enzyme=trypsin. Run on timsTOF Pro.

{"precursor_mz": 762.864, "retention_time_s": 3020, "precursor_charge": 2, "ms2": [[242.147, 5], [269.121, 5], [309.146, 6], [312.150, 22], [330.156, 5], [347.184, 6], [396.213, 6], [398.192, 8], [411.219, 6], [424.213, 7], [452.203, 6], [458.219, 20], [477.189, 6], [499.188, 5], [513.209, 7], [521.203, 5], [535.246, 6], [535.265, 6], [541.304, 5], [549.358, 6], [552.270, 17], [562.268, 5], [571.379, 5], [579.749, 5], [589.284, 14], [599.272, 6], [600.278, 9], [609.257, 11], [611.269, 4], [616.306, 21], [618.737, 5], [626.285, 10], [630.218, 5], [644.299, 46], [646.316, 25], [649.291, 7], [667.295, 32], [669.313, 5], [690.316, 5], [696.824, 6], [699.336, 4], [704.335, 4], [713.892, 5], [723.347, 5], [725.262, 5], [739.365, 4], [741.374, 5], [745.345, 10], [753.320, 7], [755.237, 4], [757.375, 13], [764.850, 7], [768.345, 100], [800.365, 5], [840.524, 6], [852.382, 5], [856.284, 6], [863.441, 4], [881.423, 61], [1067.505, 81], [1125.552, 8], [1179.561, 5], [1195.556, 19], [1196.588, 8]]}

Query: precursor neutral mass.
Take the m/z, subtract 1.00728, multiply what remains by 2, and you get 1523.713 Da.

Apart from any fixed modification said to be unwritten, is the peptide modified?
No, none.

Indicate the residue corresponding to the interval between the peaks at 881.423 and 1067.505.
Gap: 186.082 | Match: tryptophan (W) | Residue mass: 186.079

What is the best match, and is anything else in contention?
DTLQWITDQYNK
Reliability: secure, 99%

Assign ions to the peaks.
242.147 [internal-LQ]; 312.150 [b3-H2O]; 424.213 [y3]; 458.219 [b4]; 535.246 [y4-NH3]; 541.304 [internal-LQWI]; 552.270 [y4]; 589.284 [y9-H2O(2+)]; 626.285 [b5-H2O]; 644.299 [b5]; 646.316 [y10-NH3(2+)]; 649.291 [y5-H2O]; 667.295 [y5]; 739.365 [b6-H2O]; 757.375 [b6]; 768.345 [y6]; 881.423 [y7]; 1067.505 [y8]; 1195.556 [y9]

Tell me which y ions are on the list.
y3, y4, y5, y6, y7, y8 and y9.

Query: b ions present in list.
b4, b5 and b6.